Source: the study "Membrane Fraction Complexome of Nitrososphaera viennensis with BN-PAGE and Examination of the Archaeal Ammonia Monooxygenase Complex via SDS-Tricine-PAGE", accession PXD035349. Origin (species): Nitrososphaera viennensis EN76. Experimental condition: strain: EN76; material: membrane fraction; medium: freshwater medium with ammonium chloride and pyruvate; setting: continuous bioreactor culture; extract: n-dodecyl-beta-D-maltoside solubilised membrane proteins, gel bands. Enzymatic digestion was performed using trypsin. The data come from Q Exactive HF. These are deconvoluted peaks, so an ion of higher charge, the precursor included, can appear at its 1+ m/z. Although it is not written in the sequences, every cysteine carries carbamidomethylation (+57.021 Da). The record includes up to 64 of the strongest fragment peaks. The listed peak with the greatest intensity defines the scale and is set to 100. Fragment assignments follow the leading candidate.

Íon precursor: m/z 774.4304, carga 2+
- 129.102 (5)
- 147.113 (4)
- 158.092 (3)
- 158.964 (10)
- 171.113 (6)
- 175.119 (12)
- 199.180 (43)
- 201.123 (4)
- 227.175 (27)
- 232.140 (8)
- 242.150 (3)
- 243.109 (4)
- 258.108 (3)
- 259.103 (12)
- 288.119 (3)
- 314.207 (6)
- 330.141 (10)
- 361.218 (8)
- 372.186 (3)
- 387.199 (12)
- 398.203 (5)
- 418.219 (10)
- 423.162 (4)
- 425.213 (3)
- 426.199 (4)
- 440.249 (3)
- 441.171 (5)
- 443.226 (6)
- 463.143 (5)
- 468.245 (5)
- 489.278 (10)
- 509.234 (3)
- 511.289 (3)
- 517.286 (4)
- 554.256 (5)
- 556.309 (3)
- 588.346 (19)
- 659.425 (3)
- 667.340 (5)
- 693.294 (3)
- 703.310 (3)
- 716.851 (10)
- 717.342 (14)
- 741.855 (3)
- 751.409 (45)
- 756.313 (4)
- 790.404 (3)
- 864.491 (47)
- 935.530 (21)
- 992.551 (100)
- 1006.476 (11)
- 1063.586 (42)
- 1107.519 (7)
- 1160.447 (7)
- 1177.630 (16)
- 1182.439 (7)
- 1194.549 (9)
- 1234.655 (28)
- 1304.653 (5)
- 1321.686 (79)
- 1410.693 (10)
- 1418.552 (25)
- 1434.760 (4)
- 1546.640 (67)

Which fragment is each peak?
175.119 (y(1)), 361.218 (y(3)), 489.278 (y(4)), 588.346 (y(5)), 751.409 (y(6)), 864.491 (y(7)), 935.530 (y(8)), 992.551 (y(9)), 1063.586 (y(10)), 1177.630 (y(11)), 1234.655 (y(12)), 1321.686 (y(13)), 1434.760 (y(14)), 227.175 (b(2)), 314.207 (b(3)), 556.309 (b(6)), 158.092 (y(1)-NH3), 1304.653 (y(13)-NH3), 468.245 (b(5)-NH3), 667.340 (b(8)-NH3), 199.180 (a(2)), 201.123 (internal-LS), 242.150 (internal-GAL), 243.109 (internal-GNA), 259.103 (internal-SGN), 330.141 (internal-SGNA), 372.186 (internal-LSGN)

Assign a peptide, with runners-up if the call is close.
ILSGNAGALYVQSVR (confidence 99%)